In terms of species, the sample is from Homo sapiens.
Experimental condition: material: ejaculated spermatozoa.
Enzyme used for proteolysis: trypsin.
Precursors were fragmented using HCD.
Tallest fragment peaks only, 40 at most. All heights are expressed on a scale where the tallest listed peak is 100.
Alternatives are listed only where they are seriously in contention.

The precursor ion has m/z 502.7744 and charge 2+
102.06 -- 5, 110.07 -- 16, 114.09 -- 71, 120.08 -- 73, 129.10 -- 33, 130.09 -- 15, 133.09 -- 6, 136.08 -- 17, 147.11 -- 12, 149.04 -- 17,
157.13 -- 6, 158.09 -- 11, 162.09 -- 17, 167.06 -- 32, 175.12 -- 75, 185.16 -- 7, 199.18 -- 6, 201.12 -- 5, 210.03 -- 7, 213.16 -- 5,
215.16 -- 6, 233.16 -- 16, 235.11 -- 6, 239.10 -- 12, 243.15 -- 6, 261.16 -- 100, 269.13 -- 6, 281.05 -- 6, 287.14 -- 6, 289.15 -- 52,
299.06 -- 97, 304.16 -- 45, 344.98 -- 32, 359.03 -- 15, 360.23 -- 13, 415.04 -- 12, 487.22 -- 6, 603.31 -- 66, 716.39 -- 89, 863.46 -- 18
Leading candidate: [Acetyl]-VFLVAEER, firm
Modified residues: acetylation on the N-terminus | Chemical formula: C46H73N11O14 | Precursor error: +0.4 ppm | Share of listed intensity explained: 60% | Cleavages seen: 5 of 7 | Species: Homo sapiens
Identified fragments: 102.06 is imm E | 114.09 is a1 | 120.08 is imm F | 158.09 is y1-NH3 | 175.12 is y1 | 185.16 is internal-LV-CO | 213.16 is internal-LV | 261.16 is a2 | 287.14 is y2-NH3 | 289.15 is b2 | 304.16 is y2 | 487.22 is y4-NH3 | 603.31 is y5 | 716.39 is y6 | 863.46 is y7